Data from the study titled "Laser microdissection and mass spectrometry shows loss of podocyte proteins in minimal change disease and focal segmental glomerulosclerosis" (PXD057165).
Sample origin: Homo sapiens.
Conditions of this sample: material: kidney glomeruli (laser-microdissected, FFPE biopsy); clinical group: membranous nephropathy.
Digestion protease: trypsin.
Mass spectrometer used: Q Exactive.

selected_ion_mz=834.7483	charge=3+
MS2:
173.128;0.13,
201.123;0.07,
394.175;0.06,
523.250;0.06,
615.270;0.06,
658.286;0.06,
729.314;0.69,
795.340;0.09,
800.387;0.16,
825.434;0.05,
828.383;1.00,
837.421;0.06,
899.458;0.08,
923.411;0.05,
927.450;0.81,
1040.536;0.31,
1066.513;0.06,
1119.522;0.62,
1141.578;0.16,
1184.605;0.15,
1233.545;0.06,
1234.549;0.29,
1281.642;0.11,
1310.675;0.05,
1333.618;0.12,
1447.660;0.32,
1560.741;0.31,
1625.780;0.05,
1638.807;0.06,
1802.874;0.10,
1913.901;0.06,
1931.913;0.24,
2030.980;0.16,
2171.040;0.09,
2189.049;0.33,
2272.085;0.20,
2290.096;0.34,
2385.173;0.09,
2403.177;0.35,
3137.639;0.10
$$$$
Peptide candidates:
- VLTGTVEEILNVDPVQHTYSC[Carbamidomethyl]K [90%]
Modified residues: carbamidomethylation on C21 | Mass error: -9.6 ppm | Backbone bonds with an ion: 16 of 21 | Protein: Agrin (AGRN, O00468) | Position in protein: 46-67 | Measured neutral mass: 2501.223 Da | Specificity: one end was not made by the enzyme
Labelled peaks: {"internal TV-CO": 173.128, "internal TV": 201.123, "y3": 394.175, "y5": 658.286, "y6": 795.340, "y14^2": 837.421, "y18^2": 1066.513, "y9": 1119.522, "y10": 1234.549, "y11": 1333.618, "y12": 1447.660, "y13": 1560.741, "y15": 1802.874, "y16-H2O": 1913.901, "y16": 1931.913, "y17": 2030.980, "y19-H2O": 2171.040, "y19": 2189.049, "y20-H2O": 2272.085, "y20": 2290.096, "y21-H2O": 2385.173, "y21": 2403.177}